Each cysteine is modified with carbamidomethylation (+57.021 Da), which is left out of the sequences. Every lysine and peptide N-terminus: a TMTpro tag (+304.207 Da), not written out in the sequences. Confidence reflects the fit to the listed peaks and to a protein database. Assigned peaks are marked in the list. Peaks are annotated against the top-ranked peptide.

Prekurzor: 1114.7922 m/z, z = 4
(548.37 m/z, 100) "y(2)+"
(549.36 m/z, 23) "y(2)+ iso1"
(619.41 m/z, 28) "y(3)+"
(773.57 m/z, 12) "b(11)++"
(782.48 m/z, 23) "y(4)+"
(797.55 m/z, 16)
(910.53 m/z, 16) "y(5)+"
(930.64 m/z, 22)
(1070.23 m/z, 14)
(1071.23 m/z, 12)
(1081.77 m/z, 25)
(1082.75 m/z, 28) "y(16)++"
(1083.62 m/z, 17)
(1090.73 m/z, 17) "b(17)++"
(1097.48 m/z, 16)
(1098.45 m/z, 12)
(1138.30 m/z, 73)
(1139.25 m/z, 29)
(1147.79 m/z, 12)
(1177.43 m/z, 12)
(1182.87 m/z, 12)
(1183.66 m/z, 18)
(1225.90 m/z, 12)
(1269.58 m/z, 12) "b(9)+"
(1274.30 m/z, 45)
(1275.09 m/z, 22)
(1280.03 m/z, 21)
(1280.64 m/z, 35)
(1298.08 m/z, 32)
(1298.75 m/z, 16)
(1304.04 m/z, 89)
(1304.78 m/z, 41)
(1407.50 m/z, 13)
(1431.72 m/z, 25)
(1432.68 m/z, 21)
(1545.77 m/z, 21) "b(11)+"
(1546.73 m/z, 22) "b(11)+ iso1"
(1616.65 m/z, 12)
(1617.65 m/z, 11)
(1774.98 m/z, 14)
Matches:
* SIQYTDAGEYICTASNTIGQDSQSM(+15.99)YLEVQYAPK [highly likely, 90%]
Molecular formula: C181[13C]14H301N43[15N]4O67S2; Error: +0.3 ppm; Matched intensity: 30%; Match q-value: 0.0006; Taxon: Homo sapiens; Precursor neutral mass: 4455.140 Da

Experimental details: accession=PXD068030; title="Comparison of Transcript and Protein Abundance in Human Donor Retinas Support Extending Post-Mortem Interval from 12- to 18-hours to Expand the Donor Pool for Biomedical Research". The analysed material came from Homo sapiens. Recorded for this sample: material: retina (macular punch inferior to fovea); mixed in multiplex: post-mortem interval 12 h and 18 h, 7 donors; fraction: high pH fraction 26% acetonitrile. Proteins were cut into peptides with trypsin. Instrument = Orbitrap Eclipse; fragmentation = CID. MS2 resolution: low (0.5 m/z tolerance).